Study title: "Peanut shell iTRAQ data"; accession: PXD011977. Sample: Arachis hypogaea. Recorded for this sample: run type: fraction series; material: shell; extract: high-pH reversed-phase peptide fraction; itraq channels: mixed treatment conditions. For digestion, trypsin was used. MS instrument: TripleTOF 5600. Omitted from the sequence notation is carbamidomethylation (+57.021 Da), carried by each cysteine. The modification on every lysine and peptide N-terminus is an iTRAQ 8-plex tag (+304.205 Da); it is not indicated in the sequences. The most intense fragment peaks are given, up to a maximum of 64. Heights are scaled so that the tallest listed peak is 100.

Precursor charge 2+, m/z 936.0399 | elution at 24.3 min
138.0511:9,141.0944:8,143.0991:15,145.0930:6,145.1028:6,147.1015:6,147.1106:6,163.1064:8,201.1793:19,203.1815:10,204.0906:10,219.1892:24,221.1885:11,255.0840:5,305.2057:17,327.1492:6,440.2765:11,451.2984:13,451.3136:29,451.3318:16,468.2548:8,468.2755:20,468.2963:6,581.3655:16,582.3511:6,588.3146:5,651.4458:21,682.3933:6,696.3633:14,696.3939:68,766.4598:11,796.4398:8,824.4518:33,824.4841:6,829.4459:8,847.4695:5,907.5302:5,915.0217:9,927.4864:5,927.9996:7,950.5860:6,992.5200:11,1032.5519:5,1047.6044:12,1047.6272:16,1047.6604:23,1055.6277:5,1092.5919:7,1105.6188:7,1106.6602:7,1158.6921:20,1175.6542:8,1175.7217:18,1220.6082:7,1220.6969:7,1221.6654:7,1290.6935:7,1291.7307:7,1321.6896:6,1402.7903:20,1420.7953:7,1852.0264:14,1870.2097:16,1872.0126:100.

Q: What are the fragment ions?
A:
440.2765: y5²⁺
451.3136: y1
468.2755: b1
581.3655: b2
651.4458: y3
696.3939: b3
766.4598: y4
824.4518: b4
950.5860: y6
992.5200: b6
1047.6272: y7
1105.6188: b7
1321.6896: b9

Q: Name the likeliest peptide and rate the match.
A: YLDQPALDTVK (0.99)